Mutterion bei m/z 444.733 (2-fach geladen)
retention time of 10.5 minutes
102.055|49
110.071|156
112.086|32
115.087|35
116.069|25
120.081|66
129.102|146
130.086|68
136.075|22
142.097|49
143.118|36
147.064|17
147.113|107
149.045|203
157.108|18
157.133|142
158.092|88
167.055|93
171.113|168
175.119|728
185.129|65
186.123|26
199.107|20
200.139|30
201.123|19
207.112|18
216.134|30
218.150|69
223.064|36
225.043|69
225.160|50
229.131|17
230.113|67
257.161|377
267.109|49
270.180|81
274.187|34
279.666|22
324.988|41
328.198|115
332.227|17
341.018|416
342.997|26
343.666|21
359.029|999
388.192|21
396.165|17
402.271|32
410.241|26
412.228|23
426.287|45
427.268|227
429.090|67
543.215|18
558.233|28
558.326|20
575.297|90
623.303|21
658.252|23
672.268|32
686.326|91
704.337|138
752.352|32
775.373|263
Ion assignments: 147.113 y1; 218.150 y2; 412.228 y3; 575.297 y4; 704.337 y5; 775.373 y6; 388.192 y6^2; 185.129 b2; 129.102 y1-18; 130.086 y1-17; 200.139 y2-18; 201.123 y2-17; 686.326 y5-18; 343.666 y5-18^2; 157.133 a2; 558.233 internal AEYH(+57.02); 102.055 E immonium; 110.071 H immonium; 136.075 Y immonium
Peptide call: LAEYH(+57.02)AK - highly likely, 90%
Elemental formula: C40H61N11O12 | Matched intensity: 25% | Bond coverage: 6 of 6

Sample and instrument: The analysed material came from Homo sapiens. For digestion, trypsin was used. How were the ions fragmented? By HCD.